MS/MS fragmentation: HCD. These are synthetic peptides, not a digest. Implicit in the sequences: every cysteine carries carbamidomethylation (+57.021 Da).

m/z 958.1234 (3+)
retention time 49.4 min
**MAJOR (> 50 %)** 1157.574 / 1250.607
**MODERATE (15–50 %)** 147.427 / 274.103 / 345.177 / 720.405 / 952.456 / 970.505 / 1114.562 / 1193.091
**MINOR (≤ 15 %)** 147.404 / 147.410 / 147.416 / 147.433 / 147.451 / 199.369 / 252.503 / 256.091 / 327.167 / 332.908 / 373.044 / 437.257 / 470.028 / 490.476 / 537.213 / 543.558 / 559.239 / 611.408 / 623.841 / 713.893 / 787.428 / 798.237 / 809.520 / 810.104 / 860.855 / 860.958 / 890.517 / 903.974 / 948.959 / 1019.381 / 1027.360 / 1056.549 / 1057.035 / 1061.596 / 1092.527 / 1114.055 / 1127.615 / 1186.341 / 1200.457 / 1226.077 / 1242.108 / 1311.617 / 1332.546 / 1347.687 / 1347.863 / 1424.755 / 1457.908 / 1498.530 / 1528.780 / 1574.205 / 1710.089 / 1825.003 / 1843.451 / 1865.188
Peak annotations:
b3-H2O 256.091
b3 274.103
b6 559.239
y13(2+) 713.893
y14(2+) 787.428
y15(2+) 860.958
parent-NH3(3+) 952.456
y9 970.505
y18(2+) 1056.549
y19(2+) 1114.055
y19(2+) 13C 1114.562
y20(2+) 1157.574
y21(2+) 1193.091
y22-NH3(2+) 1242.108
y22(2+) 1250.607
Candidates:
* ASDVDASDDYIFFNITKPPQAGEIMK (confidence 90%)
Calculated mass: 2871.3637 Da
Precursor mass error: -5.3 ppm
Intensity explained: 39%
Cleavages seen: 10 of 25
Measured neutral mass: 2871.348 Da